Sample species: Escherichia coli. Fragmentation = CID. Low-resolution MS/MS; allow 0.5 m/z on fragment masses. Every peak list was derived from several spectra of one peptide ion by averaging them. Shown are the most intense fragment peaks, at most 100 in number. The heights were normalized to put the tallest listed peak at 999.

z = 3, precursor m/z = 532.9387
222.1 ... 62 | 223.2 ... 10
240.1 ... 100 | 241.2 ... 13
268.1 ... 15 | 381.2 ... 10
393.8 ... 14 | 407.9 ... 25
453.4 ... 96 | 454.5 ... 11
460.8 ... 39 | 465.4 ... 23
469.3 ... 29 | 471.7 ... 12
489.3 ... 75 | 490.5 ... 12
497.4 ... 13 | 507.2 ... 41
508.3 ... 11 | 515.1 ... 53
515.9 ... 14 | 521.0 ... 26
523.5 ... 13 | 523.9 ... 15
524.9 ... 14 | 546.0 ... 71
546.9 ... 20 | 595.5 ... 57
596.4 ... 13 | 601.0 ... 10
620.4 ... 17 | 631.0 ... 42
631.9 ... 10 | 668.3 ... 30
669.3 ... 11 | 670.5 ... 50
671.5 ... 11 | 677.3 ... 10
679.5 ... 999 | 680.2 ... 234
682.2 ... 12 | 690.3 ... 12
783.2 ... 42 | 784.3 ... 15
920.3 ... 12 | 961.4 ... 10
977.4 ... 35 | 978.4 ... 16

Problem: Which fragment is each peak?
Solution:
222.1,b2-H2O
240.1,b2
407.9,b8²⁺
453.4,y13³⁺
460.8,y8²⁺
465.4,b9²⁺
507.2,b5
508.3,b5 13C
546.0,y10²⁺
595.5,y11²⁺
631.0,y12²⁺
668.3,y6
669.3,y6 13C
670.5,y13-H2O²⁺
679.5,y13²⁺
783.2,y7
784.3,y7 13C
977.4,y9
978.4,y9 13C

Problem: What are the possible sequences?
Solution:
* E[Glu->pyro-Glu]KPAVLGHDEAAYSK (prob. 99%)

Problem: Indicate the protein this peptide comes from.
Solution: Peptidoglycan-associated lipoprotein (pal, P0A912), residues 151 to 165.

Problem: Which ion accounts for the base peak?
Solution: For m/z 679.5, the assignment is y13²⁺: the last 13 residues (PAVLGHDEAAYSK), charge 2+.